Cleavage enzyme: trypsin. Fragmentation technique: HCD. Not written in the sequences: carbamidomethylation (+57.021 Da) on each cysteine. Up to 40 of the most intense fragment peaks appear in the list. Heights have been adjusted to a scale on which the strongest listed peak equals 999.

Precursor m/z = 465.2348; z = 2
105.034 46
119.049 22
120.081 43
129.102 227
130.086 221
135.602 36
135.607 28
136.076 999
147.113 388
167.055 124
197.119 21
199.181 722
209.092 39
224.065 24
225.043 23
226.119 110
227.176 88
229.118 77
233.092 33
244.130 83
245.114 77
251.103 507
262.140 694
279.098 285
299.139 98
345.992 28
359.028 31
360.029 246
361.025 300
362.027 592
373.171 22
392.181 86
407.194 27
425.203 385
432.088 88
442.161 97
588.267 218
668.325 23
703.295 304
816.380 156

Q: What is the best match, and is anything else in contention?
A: LLDYYDK, very strong, 99%

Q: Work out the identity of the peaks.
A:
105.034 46 n/a
119.049 22 n/a
120.081 43 n/a
129.102 227 y1-H2O
130.086 221 y1-NH3
135.602 36 n/a
135.607 28 n/a
136.076 999 imm Y
147.113 388 y1
167.055 124 n/a
197.119 21 n/a
199.181 722 a2
209.092 39 n/a
224.065 24 n/a
225.043 23 n/a
226.119 110 n/a
227.176 88 b2
229.118 77 internal-LD
233.092 33 n/a
244.130 83 y2-H2O
245.114 77 y2-NH3
251.103 507 internal-DY-CO
262.140 694 y2
279.098 285 internal-DY
299.139 98 n/a
345.992 28 n/a
359.028 31 n/a
360.029 246 n/a
361.025 300 n/a
362.027 592 n/a
373.171 22 n/a
392.181 86 internal-LDY
407.194 27 y3-H2O
425.203 385 y3
432.088 88 n/a
442.161 97 internal-DYY
588.267 218 y4
668.325 23 b5
703.295 304 y5
816.380 156 y6

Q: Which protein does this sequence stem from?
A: Malonate--CoA ligase ACSF3, mitochondrial (Acsf3, Q3URE1), residues 300 to 306.

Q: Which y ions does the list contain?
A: y1, y2, y3, y4, y5 and y6.

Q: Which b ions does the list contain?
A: b2 and b5.

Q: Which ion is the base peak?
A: At m/z 136.076: imm Y, corresponding to the immonium ion of tyrosine.